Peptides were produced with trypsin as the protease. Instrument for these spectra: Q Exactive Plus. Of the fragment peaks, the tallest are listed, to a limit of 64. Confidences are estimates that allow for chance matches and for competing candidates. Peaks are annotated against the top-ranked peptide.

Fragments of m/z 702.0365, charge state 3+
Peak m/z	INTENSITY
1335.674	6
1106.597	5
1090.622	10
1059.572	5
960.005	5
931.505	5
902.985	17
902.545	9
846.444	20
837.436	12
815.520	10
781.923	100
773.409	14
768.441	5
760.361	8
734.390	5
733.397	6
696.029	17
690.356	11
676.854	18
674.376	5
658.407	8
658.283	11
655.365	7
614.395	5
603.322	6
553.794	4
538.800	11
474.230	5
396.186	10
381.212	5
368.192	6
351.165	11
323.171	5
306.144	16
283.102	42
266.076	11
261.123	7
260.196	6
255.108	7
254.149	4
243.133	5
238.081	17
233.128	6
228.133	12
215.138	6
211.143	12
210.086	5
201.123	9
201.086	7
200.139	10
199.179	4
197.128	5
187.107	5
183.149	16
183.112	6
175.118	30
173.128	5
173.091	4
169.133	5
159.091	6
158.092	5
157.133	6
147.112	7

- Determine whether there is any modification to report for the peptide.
  Yes, this peptide carries carbamidomethylation on the N-terminus.

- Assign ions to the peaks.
  y1 (175.118), y8²⁺ (538.800), y9²⁺ (603.322), y10²⁺ (676.854), y11²⁺ (733.397), y12²⁺ (781.923), y13²⁺ (846.444), y14²⁺ (902.985), y15²⁺ (960.005), y5-NH3 (655.365), y6-NH3 (768.441), y7-NH3 (931.505), y8-NH3 (1059.572), y10-NH3 (1335.674), y12-NH3²⁺ (773.409), y13-H2O²⁺ (837.436), b2-NH3 (283.102), b3-NH3 (396.186), a1 (158.092), precursor-H2O³⁺ (696.029), int. PL-CO (183.149), int. NL-CO (200.139), int. PL (211.143), int. LE-CO (215.138), int. NL (228.133), int. LE (243.133)

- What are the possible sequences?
  * (cam)-QNLEPLFEQYINNLRR, fairly confident, 85%
* something unlisted, doubtful, 15%

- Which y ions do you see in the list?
  y1, y8, y9, y10, y11, y12, y13, y14 and y15.

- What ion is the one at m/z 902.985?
  Assignment for m/z 902.985: y14²⁺, i.e. the last 14 residues (LEPLFEQYINNLRR), charge 2+.

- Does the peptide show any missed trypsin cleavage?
  1 skipped, after R15.

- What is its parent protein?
  Keratin, type II cytoskeletal 5 (KRT5, P13647, Homo sapiens), residues 213 to 228; the same sequence is also encoded elsewhere (other genes: 2).